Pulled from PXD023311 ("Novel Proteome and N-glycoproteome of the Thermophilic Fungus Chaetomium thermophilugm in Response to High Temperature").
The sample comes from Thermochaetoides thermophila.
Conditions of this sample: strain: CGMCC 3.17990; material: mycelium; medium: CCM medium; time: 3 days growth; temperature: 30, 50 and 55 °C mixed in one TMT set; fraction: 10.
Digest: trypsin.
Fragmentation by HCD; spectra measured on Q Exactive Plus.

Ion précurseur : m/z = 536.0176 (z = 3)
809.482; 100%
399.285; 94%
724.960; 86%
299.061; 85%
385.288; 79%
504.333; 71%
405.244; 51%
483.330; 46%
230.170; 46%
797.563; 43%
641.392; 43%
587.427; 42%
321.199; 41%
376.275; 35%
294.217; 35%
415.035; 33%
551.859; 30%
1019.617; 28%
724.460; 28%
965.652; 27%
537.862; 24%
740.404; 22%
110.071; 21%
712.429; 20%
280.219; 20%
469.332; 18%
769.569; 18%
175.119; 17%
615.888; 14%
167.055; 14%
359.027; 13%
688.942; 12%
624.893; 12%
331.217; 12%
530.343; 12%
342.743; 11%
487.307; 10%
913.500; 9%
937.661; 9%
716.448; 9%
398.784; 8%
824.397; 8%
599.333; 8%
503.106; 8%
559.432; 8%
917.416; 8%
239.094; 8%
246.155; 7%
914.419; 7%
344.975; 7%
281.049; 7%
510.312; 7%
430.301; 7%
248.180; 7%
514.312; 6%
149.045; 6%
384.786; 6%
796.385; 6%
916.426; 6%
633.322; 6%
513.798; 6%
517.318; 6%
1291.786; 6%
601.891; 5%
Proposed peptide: (+229.16)-K(+229.16)PIPAHQK(+229.16)
Confidence: 0.99
Mods: a TMT 6/10/11-plex tag on the N-terminus, a TMT 6/10/11-plex tag on K1 and a TMT 6/10/11-plex tag on K8; Molecular formula: C66[13C]12H131N16[15N]3O16; Theoretical neutral mass: 1605.0335 Da; Precursor mass error: -1.6 ppm; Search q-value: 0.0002; Protein match: peptidylprolyl isomerase (CTHT_0030680, G0S447); Order taken from the database: none
Peak assignments:
809.482; 100% <y_5>
399.285; 94% <b_3++>
724.960; 86% <unassigned>
299.061; 85% <unassigned>
385.288; 79% <unassigned>
504.333; 71% <y_2>
405.244; 51% <y_5++>
483.330; 46% <b_5++>
230.170; 46% <intact tag>
797.563; 43% <b_3>
641.392; 43% <y_3>
587.427; 42% <b_1>
321.199; 41% <y_3++>
376.275; 35% <y_1>
294.217; 35% <b_1++>
415.035; 33% <unassigned>
551.859; 30% <b_6++>
1019.617; 28% <y_7>
724.460; 28% <unassigned>
965.652; 27% <b_5>
537.862; 24% <unassigned>
740.404; 22% <unassigned>
110.071; 21% <imm(H)>
712.429; 20% <y_4>
280.219; 20% <unassigned>
469.332; 18% <unassigned>
769.569; 18% <a_3>
175.119; 17% <unassigned>
615.888; 14% <b_7++>
167.055; 14% <unassigned>
359.027; 13% <unassigned>
688.942; 12% <unassigned>
624.893; 12% <unassigned>
331.217; 12% <unassigned>
530.343; 12% <precursor-NH3+++>
342.743; 11% <b_2++>
487.307; 10% <y_2-NH3>
913.500; 9% <unassigned>
937.661; 9% <a_5>
716.448; 9% <unassigned>
398.784; 8% <unassigned>
824.397; 8% <unassigned>
599.333; 8% <unassigned>
503.106; 8% <unassigned>
559.432; 8% <a_1>
917.416; 8% <unassigned>
239.094; 8% <unassigned>
246.155; 7% <unassigned>
914.419; 7% <unassigned>
344.975; 7% <unassigned>
281.049; 7% <unassigned>
510.312; 7% <y_7++>
430.301; 7% <unassigned>
248.180; 7% <unassigned>
514.312; 6% <unassigned>
149.045; 6% <unassigned>
384.786; 6% <unassigned>
796.385; 6% <unassigned>
916.426; 6% <unassigned>
633.322; 6% <unassigned>
513.798; 6% <unassigned>
517.318; 6% <unassigned>
1291.786; 6% <unassigned>
601.891; 5% <unassigned>